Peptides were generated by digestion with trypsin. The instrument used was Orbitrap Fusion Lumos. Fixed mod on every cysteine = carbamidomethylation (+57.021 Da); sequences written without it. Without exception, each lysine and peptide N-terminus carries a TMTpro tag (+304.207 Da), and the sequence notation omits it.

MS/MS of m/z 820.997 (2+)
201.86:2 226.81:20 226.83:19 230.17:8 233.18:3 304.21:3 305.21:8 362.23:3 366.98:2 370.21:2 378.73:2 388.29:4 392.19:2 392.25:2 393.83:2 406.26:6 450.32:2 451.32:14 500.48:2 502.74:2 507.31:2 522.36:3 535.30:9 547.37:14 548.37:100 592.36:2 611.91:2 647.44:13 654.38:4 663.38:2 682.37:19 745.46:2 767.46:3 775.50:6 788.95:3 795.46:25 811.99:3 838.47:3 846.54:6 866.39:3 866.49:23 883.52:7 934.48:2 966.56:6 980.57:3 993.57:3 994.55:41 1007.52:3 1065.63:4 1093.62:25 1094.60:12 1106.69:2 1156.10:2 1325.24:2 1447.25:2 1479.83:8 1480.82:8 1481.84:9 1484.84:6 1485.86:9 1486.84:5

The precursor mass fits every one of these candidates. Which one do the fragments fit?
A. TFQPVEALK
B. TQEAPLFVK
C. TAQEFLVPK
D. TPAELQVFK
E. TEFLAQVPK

Select E (TEFLAQVPK). b and y ion matches: 2 for A, 2 for B, 6 for C, 2 for D and 13 for E.

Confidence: 0.99
Fragment annotation:
m/z 305.21: tag ion
m/z 406.26: b1
m/z 451.32: y1
m/z 507.31: a2
m/z 535.30: b2
m/z 548.37: y2
m/z 647.44: y3
m/z 654.38: a3
m/z 682.37: b3
m/z 767.46: a4
m/z 775.50: y4
m/z 795.46: b4
m/z 811.99: precursor-H2O^2+
m/z 846.54: y5
m/z 866.49: b5
m/z 966.56: a6
m/z 994.55: b6
m/z 1065.63: a7
m/z 1093.62: b7
m/z 1106.69: y7